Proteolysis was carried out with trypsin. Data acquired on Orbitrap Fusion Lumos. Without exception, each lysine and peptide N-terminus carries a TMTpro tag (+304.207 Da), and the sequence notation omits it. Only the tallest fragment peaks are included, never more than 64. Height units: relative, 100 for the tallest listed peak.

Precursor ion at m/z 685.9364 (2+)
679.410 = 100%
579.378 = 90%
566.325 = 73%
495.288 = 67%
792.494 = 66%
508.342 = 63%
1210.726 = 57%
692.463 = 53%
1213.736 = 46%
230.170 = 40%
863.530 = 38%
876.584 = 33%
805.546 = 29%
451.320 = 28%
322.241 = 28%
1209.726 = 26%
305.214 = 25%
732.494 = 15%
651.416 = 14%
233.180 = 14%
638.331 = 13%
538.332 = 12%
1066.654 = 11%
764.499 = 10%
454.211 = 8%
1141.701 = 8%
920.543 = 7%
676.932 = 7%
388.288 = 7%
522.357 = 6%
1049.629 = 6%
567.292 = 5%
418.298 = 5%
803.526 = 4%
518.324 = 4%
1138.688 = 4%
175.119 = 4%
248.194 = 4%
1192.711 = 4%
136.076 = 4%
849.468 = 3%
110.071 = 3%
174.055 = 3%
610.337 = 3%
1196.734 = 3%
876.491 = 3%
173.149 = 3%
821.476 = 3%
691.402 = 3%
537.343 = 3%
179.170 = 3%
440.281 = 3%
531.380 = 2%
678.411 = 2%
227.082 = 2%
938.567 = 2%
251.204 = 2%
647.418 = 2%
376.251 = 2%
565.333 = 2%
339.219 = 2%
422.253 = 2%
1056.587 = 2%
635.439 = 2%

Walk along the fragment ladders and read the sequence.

A neutral mass of 1369.858 Da follows from the precursor at m/z 685.9364 with charge 2+.

From the C-terminus, the y series, with water plus one proton (19.018) as its origin:
y1 451.320: +432.302 = K(+304.21)
y2 508.342: +57.022 = G
y3 579.378: +71.036 = A
y4 692.463: +113.085 = L/I
y5 805.546: +113.083 = L/I
y6 876.584: +71.038 = A
The whole peptide (MH+) lies 494.28 above the last y ion, matching W(+3.99) with the terminal +304.21

Stepping through the b ions from the N-terminus, beginning from a proton (1.007):
b1 495.288: +494.281 = W(+3.99) with the terminal +304.21
b2 566.325: +71.037 = A
b3 679.410: +113.085 = L/I
b4 792.494: +113.084 = L/I
b5 863.530: +71.036 = A
b6 920.543: +57.013 = G
Whole peptide (MH+, less water) minus the last b ion: 432.31 = K(+304.21)

The peptide comes out as W(+3.99)ALIAGK, calculated mass 1369.858 Da. The steps do not tell L from I, so the letters chosen there are not shown by the ladders.

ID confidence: highly likely, 90%
Peak assignments:
cleaved tag	305.214
y1	451.320
b1	495.288
y2	508.342
a2	538.332
b2	566.325
y3	579.378
a3	651.416
parent-H2O++	676.932
b3	679.410
y4	692.463
a4	764.499
b4	792.494
y5	805.546
b5	863.530
y6	876.584
b6	920.543